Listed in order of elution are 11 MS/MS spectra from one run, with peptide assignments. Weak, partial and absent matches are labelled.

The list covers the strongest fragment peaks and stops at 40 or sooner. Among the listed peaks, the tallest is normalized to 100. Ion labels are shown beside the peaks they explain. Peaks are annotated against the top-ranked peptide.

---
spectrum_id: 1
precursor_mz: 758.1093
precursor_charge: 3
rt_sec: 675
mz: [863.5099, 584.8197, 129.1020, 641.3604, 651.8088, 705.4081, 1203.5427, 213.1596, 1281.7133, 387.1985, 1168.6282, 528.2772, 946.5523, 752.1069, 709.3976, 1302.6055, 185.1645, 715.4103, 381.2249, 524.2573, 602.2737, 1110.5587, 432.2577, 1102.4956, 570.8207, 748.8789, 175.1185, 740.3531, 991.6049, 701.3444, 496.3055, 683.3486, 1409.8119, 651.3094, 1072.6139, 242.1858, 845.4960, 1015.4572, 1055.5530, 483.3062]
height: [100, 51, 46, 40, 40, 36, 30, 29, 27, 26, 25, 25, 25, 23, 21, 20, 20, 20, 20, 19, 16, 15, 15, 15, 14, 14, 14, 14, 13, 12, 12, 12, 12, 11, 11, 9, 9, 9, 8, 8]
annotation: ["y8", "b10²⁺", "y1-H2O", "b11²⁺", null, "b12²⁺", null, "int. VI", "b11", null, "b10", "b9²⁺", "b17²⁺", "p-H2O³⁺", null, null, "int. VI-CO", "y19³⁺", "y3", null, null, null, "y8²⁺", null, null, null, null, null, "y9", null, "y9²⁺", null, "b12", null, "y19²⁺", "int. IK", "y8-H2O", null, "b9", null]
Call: KEDIERGQVIIKPGTVKPHK
How sure: 90%
Share of listed intensity explained: 65%; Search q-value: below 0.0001

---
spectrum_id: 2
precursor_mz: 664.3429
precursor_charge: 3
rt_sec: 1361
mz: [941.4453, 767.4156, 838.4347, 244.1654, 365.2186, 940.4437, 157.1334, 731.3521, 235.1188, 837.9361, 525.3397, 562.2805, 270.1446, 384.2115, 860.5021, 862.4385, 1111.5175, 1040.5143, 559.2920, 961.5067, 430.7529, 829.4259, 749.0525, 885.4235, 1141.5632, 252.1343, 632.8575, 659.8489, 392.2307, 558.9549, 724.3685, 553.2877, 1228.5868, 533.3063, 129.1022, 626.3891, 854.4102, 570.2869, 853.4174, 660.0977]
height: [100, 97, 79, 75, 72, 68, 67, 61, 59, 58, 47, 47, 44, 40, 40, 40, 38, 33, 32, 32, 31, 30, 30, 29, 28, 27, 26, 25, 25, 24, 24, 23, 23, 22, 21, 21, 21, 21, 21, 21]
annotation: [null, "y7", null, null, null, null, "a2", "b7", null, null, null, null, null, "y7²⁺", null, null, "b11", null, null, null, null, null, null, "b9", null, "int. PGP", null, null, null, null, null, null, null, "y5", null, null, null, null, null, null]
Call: ALRDSGMPGPEIPHAISSR
How sure: 90%
Share of listed intensity explained: 23%; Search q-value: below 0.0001

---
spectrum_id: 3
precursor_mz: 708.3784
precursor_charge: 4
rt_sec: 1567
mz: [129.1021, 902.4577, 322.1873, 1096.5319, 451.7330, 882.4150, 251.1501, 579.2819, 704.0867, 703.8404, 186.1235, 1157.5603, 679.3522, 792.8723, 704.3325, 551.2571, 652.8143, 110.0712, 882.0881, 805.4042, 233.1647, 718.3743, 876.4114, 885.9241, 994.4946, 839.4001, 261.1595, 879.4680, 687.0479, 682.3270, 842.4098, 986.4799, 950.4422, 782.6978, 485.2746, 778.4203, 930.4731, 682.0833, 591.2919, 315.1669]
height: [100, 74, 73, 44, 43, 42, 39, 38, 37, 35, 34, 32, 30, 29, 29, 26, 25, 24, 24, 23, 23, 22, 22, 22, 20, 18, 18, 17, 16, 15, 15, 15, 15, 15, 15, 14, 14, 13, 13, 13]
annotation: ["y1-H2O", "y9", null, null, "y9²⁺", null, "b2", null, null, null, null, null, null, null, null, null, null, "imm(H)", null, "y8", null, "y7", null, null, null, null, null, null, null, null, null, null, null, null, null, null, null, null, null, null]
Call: LHGLVAAVHTPFKADGSLNPSSVDAQAK
How sure: 60%
Runners-up: another sequence or form, 40%

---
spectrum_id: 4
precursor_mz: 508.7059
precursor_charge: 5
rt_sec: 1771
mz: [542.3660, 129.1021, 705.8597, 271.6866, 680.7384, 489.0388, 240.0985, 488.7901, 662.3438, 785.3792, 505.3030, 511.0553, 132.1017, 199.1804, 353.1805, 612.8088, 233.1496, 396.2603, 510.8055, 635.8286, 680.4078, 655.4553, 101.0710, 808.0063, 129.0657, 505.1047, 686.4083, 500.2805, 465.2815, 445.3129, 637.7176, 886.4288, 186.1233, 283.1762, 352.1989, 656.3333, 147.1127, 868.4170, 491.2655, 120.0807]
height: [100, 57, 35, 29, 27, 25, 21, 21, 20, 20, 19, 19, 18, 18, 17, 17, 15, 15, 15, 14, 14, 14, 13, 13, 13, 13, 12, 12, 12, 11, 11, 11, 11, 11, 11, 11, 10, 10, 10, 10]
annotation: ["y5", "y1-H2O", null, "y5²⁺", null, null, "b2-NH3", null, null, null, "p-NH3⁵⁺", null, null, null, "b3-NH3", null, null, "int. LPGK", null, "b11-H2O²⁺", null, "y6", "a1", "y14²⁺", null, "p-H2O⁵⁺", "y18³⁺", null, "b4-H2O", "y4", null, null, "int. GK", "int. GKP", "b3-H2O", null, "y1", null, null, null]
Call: QQLIQEGKPEHLLEKILPGKLK
How sure: 90%
Share of listed intensity explained: 53%; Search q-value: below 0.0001

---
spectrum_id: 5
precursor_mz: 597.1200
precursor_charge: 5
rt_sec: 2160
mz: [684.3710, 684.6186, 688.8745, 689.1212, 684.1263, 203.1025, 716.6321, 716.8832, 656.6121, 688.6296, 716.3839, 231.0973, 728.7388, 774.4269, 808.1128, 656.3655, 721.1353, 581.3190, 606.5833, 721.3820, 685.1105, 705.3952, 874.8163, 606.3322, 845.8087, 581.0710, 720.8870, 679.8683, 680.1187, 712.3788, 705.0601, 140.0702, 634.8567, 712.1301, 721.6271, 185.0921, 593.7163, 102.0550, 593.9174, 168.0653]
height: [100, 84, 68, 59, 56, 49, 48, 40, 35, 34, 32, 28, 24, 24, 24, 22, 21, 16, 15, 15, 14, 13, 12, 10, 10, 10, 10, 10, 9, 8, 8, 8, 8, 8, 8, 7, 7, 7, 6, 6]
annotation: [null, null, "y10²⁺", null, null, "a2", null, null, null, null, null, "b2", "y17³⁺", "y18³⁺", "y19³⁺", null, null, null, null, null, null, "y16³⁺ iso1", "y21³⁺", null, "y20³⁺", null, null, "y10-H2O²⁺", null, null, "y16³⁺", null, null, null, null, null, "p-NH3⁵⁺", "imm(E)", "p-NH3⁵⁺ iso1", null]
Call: TEESLTHAIERIPQLRKEFWENVR
How sure: 90%
Share of listed intensity explained: 30%; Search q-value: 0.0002

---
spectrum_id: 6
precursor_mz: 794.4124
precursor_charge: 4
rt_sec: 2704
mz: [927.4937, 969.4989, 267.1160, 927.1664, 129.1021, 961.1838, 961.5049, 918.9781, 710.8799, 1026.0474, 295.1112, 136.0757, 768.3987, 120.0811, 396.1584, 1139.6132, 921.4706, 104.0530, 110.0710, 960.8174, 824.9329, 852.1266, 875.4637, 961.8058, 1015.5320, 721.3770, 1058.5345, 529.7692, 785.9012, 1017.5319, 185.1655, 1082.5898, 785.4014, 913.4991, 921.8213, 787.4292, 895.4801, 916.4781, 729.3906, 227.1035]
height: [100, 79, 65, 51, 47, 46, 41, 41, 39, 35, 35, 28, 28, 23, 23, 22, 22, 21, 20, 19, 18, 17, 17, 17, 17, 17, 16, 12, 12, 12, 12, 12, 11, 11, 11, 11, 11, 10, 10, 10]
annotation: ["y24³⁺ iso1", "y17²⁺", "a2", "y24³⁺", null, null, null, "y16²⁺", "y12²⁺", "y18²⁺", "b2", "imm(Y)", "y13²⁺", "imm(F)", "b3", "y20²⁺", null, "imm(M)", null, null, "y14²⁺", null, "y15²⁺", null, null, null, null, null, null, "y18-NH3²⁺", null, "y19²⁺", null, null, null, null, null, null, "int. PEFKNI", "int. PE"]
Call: MYTPEFKNILTSTLDGLRAEGLYKEER
How sure: 90%
Share of listed intensity explained: 64%; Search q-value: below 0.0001

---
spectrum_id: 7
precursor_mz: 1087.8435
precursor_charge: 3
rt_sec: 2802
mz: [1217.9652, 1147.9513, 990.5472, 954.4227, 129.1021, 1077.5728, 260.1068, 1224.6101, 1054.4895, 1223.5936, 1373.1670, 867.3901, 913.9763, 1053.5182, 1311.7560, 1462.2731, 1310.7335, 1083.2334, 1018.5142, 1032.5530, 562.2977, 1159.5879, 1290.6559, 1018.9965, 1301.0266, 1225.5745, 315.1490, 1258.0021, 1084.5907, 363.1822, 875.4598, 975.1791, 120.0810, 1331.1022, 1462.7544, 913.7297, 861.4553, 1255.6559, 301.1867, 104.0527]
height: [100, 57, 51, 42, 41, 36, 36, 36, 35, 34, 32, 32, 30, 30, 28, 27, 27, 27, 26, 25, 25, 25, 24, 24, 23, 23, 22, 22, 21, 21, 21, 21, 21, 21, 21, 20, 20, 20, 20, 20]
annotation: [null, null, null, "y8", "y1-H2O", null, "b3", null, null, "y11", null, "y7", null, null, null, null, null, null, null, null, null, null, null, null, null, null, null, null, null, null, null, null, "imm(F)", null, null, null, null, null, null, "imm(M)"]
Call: AMGMQFM[Oxidation]DDAIWQKLQQGIVSPEEAYMK
How sure: 45%
Runners-up: AMGM[Oxidation]QFMDDAIWQKLQQGIVSPEEAYMK, 10%; another sequence or form, 45%
These differ only in where the modification sits.

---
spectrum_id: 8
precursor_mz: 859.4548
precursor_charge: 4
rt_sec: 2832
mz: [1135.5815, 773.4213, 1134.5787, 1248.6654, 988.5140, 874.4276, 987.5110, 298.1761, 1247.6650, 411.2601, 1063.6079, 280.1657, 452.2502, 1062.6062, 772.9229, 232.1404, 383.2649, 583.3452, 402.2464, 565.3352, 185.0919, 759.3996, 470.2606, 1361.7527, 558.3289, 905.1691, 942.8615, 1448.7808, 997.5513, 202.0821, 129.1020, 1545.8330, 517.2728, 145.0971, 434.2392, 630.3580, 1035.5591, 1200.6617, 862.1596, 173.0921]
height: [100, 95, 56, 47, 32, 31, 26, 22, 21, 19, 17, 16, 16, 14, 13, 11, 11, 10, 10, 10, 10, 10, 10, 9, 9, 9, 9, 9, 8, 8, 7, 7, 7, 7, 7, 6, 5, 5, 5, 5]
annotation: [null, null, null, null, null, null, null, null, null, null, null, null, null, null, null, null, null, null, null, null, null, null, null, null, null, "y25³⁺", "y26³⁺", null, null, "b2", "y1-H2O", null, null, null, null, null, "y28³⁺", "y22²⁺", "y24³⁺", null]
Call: SNEDYLEAIGLLSEKNGTAQVRDIAEMLKVK
How sure: 60%
Runners-up: another sequence or form, 40%
Likely interfering peptide: TAPSLIFIDEIDAVGR, 2+, precursor 858.96. Ions: 173.0921 [b2] | 232.1404 [y2] | 402.2464 [y4] | 470.2606 [b5] | 517.2728 [y5] | 583.3452 [b6] | 630.3580 [y6] | 759.3996 [y7] | 874.4276 [y8] | 987.5110 [y9] | 1134.5787 [y10] | 1247.6650 [y11]

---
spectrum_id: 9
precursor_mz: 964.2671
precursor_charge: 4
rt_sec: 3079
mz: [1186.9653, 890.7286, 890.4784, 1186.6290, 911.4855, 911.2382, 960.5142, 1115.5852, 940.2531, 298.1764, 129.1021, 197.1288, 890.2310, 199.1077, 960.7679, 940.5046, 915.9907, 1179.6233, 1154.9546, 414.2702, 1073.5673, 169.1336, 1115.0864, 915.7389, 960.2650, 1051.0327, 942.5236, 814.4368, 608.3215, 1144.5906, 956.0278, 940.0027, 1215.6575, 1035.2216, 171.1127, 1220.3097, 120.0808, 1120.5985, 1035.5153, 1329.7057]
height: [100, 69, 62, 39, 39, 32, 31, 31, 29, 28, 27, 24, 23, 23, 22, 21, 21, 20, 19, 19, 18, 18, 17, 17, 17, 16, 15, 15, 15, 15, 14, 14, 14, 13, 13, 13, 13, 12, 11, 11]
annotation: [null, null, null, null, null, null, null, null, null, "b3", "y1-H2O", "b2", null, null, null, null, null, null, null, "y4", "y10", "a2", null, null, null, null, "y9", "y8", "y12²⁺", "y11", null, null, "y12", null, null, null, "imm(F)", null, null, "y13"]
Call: VPTPTGSLTDFVAVLKKNVTVEEVNAAMKEAAEGPLK
How sure: 90%
Share of listed intensity explained: 24%; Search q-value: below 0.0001

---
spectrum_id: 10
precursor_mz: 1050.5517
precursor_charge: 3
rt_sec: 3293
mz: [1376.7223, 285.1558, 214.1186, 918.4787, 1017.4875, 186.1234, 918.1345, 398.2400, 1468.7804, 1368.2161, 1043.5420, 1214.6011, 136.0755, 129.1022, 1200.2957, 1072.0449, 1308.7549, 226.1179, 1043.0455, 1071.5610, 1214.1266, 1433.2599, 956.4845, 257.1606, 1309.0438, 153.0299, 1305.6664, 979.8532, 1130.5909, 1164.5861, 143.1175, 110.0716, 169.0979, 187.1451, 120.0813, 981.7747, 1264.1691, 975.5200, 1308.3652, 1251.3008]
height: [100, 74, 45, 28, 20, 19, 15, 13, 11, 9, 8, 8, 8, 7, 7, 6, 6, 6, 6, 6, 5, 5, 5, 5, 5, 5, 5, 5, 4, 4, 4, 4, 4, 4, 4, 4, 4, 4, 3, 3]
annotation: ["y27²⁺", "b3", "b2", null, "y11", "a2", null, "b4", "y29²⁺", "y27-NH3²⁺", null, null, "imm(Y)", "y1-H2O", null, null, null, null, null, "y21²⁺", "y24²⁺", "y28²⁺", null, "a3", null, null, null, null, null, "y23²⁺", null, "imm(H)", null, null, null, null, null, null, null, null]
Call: NVAIPEVVADYIGRLVNATHPGESEASGGVK
How sure: 60%
Runners-up: another sequence or form, 40%

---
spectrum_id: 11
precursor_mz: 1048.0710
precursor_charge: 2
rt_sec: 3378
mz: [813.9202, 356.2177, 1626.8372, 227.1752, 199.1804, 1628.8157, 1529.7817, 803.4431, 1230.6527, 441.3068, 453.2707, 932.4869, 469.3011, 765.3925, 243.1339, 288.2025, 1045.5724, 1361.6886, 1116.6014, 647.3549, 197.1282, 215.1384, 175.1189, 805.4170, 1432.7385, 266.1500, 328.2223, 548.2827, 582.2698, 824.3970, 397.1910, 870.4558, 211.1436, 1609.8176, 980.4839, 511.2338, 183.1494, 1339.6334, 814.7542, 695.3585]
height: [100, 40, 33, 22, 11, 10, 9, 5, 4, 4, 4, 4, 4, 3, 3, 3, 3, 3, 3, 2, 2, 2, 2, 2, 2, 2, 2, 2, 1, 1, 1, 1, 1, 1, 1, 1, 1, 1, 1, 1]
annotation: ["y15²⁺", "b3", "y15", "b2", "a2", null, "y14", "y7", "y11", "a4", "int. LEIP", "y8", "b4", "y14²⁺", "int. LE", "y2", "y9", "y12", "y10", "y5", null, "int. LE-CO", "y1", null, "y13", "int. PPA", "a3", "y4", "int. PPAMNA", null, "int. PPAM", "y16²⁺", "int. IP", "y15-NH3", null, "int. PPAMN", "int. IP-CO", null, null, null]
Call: LLEIPPAMNALEGVVMELR
How sure: 99%
Share of listed intensity explained: 93%; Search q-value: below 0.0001

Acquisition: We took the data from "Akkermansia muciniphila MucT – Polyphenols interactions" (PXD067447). The sample is from Akkermansia muciniphila ATCC BAA-835. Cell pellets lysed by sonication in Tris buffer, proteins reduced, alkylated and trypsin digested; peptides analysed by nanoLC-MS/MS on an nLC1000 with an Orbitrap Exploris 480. Sample details: strain: MucT (ATCC BAA-835); material: cells; medium: basal medium; treatment: vehicle control; time: 21 h. The sample was digested using trypsin. Acquired on Orbitrap Exploris 480 with HCD.